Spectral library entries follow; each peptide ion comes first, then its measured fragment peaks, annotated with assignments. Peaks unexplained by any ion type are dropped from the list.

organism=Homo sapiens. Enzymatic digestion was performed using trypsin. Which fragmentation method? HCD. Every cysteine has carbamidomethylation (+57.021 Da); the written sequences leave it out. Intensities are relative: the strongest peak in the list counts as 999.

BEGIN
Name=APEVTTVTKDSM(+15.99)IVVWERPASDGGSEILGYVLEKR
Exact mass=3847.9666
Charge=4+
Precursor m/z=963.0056
m/z | I(rel) | label
136.075 | 100 | immonium Y
141.102 | 114 | a2
169.097 | 122 | b2
175.119 | 160 | y1
227.102 | 122 | internal-PE
298.139 | 271 | b3
303.213 | 190 | y2
326.170 | 108 | internal-PEV
369.212 | 113 | a4
397.207 | 142 | b4
432.255 | 77 | y3
432.749 | 122 | y7 2+
489.292 | 117 | y8 2+
498.254 | 69 | b5
545.339 | 190 | y4
644.408 | 193 | y5
680.360 | 74 | b7-H2O
695.349 | 55 | b13 2+
698.372 | 53 | b7
744.883 | 60 | b14 2+
807.471 | 182 | y6
864.492 | 999 | y7
977.576 | 571 | y8
1051.208 | 66 | y28 3+
1090.660 | 109 | y9
1131.580 | 119 | y20 2+
1151.597 | 66 | y31 3+
1181.110 | 143 | y21 2+
1230.646 | 123 | y22 2+
1315.638 | 59 | b25 2+
1380.161 | 301 | b26 2+
1420.781 | 57 | y13
1436.703 | 69 | b27 2+
1461.738 | 63 | y26 2+
END
Certainty: firm